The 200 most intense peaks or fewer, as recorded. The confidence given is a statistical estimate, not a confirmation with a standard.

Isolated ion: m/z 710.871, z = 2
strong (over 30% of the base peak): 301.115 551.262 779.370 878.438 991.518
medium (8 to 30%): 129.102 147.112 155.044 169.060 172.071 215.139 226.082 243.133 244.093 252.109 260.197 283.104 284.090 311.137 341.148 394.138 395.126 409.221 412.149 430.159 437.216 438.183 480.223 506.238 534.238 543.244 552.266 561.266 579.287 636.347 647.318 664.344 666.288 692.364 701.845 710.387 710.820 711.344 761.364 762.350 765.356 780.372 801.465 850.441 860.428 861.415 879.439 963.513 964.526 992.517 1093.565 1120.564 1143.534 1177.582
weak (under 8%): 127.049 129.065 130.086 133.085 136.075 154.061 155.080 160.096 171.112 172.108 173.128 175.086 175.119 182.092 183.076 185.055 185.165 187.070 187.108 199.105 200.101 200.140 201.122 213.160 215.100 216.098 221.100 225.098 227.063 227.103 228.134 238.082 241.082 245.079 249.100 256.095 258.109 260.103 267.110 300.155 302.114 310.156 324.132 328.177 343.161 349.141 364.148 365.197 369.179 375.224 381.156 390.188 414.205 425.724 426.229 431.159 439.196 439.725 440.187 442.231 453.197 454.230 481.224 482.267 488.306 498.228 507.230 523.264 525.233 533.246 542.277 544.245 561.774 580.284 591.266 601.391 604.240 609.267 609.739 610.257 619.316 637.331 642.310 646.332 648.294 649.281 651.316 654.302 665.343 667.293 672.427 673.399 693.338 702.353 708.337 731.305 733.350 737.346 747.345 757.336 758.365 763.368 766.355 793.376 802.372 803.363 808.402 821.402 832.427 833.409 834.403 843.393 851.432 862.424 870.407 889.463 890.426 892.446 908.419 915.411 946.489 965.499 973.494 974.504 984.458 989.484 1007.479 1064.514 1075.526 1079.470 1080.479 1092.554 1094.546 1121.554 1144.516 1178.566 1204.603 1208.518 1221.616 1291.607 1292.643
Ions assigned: 147.112 y1 +K | 260.197 y2 +I | 375.224 y3 +N(deam) | 488.306 y4 +L | 601.391 y5 +L | 672.427 y6 +A | 801.465 y7 +E | 964.526 y8 +Y | 1093.565 y9 +E | 1221.616 y10 +Q | 1292.643 y11 +A | 200.101 b2 +QA | 129.102 y1-H2O | 130.086 y1-NH3 | 1204.603 y10-NH3 | 182.092 b2-H2O | 183.076 b2-NH3 | 311.137 b3-NH3 | 439.196 b4-H2O | 731.305 b6-H2O | 915.411 b8-H2O | 1143.534 b10-H2O | 1144.516 b10-NH3 | 172.108 a2 | 136.075 Imm-Y
Matches:
- QAQEYEALLN(deam)IK	90%
PTMs: deamidation on N10 | Matched intensity: 10% | From protein: Keratin, type I cytoskeletal 18 (KRT18, P05783) | Residues: 359-370 | Species: Homo sapiens | Neutral mass: 1419.727 Da | Stretches of unproven order: none

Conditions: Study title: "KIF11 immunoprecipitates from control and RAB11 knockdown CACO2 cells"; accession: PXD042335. The sample analysed here came from Homo sapiens. The study maps proteins associated with the motor protein KIF11 in intestinal epithelial Caco2 cells with or without RAB11 knockdown. KIF11 was immunoprecipitated from control and RAB11 knockdown cells, and no-antibody immunoprecipitations served as background controls. The sample: strain: Caco2; material: cell lysate immunoprecipitate. Enzyme: trypsin. Acquisition details: instrument Q Exactive HF, fragmentation HCD.